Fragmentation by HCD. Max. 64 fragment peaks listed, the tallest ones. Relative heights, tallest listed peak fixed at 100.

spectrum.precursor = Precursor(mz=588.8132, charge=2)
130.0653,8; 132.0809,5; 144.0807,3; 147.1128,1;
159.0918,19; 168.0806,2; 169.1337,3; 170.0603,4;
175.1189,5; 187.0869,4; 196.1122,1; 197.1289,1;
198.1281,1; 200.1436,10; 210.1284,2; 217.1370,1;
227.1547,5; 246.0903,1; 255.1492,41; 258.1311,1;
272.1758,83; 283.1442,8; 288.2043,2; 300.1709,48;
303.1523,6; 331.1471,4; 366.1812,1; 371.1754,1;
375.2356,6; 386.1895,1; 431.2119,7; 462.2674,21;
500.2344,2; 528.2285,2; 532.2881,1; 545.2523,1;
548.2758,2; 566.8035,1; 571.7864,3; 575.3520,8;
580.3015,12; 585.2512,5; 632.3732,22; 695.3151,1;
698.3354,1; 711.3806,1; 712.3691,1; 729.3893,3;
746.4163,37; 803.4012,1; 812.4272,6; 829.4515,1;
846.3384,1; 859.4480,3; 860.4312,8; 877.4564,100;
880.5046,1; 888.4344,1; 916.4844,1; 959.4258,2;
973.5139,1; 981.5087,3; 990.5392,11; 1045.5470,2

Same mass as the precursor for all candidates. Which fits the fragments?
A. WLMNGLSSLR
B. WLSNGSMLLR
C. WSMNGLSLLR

The answer is WLMNGLSSLR, option A.

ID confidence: almost certain
Peak annotations:
159.0918: W immonium
175.1189: y1
246.0903: internal MN
272.1758: a2
288.2043: y2
300.1709: b2
375.2356: y3
431.2119: b3
462.2674: y4
528.2285: b4-NH3
545.2523: b4
575.3520: y5
580.3015: precursor-NH3++
585.2512: b5-NH3
632.3732: y6
698.3354: b6-NH3
729.3893: y7-NH3
746.4163: y7
859.4480: y8-H2O
860.4312: y8-NH3
877.4564: y8
973.5139: y9-NH3
990.5392: y9